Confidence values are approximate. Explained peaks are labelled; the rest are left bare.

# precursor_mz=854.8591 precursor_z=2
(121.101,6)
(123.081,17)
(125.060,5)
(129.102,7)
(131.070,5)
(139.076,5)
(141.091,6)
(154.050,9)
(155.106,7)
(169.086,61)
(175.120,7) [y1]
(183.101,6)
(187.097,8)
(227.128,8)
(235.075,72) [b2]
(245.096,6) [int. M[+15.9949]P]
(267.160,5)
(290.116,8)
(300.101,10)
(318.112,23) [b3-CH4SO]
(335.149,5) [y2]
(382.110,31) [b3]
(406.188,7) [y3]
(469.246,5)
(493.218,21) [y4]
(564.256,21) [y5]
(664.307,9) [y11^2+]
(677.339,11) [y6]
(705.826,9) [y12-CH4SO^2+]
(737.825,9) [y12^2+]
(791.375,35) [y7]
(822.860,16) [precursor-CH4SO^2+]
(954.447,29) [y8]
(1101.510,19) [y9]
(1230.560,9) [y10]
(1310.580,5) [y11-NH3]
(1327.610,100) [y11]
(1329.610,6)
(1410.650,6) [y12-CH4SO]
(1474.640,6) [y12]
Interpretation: SM[+15.9949]M[+15.9949]PEFYNLASAC[+57.0215]R 0.99
Monoisotopic mass: 1707.7055 Da
Precursor mass error: -1.1 ppm
Intensity explained: 71%
Bond coverage: 12 of 13
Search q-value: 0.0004
Residues whose order the peaks leave open: S1-M2

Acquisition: Sample: Xenopus laevis. enzyme=trypsin. Instrument = Q Exactive.